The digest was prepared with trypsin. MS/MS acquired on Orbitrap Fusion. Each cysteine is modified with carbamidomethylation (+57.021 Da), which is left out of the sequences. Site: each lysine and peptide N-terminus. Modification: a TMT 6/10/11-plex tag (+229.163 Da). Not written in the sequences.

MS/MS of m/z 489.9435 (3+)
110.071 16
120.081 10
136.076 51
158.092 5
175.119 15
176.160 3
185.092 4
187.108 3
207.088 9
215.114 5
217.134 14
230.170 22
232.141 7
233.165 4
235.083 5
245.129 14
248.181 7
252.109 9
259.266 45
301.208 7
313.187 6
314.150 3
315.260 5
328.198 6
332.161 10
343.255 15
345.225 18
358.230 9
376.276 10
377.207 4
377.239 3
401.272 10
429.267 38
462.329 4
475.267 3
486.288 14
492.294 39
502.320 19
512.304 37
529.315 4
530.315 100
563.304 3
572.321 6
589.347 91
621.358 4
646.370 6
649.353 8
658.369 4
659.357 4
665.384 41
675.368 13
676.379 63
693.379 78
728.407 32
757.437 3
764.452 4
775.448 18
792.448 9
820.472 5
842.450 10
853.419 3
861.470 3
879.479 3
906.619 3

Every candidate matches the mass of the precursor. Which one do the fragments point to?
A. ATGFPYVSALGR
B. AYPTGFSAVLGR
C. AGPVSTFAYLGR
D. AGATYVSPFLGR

Chosen: D (AGATYVSPFLGR). Matches (b and y ions) = 4 for A, 4 for B, 5 for C and 14 for D.

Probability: 99%
Peaks accounted for:
  120.081 imm. F
  136.076 imm. Y
  158.092 y1-NH3
  175.119 y1
  185.092 int(SP)
  187.108 int(VS)
  215.114 y2-NH3
  217.134 int(PF-CO)
  230.170 intact tag
  232.141 y2
  245.129 int(PF)
  301.208 b1
  314.150 int(SPF-H2O)
  328.198 y3-NH3
  332.161 int(SPF)
  345.225 y3
  358.230 b2
  401.272 a3
  429.267 b3
  475.267 y4-NH3
  492.294 y4
  502.320 a4
  512.304 b4-H2O
  530.315 b4
  572.321 y5-NH3
  589.347 y5
  658.369 y6-H2O
  659.357 y6-NH3
  665.384 a5
  675.368 b5-H2O
  676.379 y6
  693.379 b5
  757.437 y7-H2O
  764.452 a6
  775.448 y7
  792.448 b6
  861.470 b7-H2O
  879.479 b7